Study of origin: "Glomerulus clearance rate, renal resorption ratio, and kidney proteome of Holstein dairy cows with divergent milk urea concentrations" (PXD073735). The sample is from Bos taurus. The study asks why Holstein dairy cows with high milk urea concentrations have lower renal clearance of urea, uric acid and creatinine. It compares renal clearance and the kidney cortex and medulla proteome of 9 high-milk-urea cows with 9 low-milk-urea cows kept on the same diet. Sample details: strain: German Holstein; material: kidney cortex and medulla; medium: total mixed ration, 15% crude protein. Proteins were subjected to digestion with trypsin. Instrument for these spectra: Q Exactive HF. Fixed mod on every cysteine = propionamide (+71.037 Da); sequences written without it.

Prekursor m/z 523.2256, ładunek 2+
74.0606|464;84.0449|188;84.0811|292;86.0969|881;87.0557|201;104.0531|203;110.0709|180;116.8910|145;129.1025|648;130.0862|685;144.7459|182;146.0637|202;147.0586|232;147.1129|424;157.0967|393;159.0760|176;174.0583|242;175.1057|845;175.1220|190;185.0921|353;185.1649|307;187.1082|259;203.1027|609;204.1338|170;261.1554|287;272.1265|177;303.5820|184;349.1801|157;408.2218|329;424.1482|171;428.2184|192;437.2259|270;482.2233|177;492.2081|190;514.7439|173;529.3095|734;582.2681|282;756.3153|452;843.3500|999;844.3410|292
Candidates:
1) TTSCCFGGK | 0.99
Chemical formula: C42H68N12O15S2
Theoretical neutral mass: 1044.4369 Da
Mass error: -0.2 ppm
Backbone bonds with an ion: 7 of 8
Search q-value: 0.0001
Source protein: Regucalcin (RGN, Q9TTJ5)
Position in protein: 245-253
Species: Bos taurus
Marked peaks: 147.11 is y1, 204.13 is y2, 261.16 is y3, 408.22 is y4, 582.27 is y5, 756.32 is y6, 843.35 is y7, 203.10 is b2, 129.10 is y1-H2O, 130.09 is y1-NH3, 187.11 is y2-NH3, 185.09 is b2-H2O, 272.13 is b3-H2O, 74.06 is a1, 175.11 is a2, 84.08 is immonium K-NH3